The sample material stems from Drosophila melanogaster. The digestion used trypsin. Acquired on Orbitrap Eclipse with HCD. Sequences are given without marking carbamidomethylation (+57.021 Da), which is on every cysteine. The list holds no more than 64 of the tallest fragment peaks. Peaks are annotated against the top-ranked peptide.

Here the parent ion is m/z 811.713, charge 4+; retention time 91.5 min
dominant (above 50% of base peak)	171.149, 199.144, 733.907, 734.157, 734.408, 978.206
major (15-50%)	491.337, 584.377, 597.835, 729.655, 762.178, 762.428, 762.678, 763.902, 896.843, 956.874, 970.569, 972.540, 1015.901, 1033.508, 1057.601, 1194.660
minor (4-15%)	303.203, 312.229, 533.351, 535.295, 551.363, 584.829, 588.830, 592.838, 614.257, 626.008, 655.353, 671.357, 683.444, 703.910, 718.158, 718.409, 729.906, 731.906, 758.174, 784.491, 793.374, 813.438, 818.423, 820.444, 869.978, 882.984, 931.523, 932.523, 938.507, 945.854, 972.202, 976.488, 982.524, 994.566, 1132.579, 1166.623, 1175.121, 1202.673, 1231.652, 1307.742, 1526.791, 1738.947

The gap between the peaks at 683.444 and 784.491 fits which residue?
Gap 101.047: threonine (T), residue mass 101.048.

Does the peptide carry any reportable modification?
Affirmative: oxidation on M5.

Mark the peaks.
303.203  y3 +GVK
584.377  y6 +PAL
683.444  y7 +V
784.491  y8 +T
970.569  y9 +W
1057.601  y10 +S
1194.660  y11 +H
597.835  y11++
1307.742  y12 +I
703.910  y13++ +V
882.984  y17++
932.523  y18++ +V
896.843  y25+++
945.854  y26+++ +M[Oxidation]
978.206  y27+++ +P
733.907  y27++++
1015.901  y28+++ +L
762.178  y28++++
199.144  b2 +VV
312.229  b3 +L
588.830  y11-H2O++
171.149  a2
734.157  y27++++ M+1
734.408  y27++++ M+2
762.428  y28++++ M+1
762.678  y28++++ M+2

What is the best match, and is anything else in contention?
VVLPM[Oxidation]NSQIRILVTAADVIHSWTVPALGVK
Probability: 99%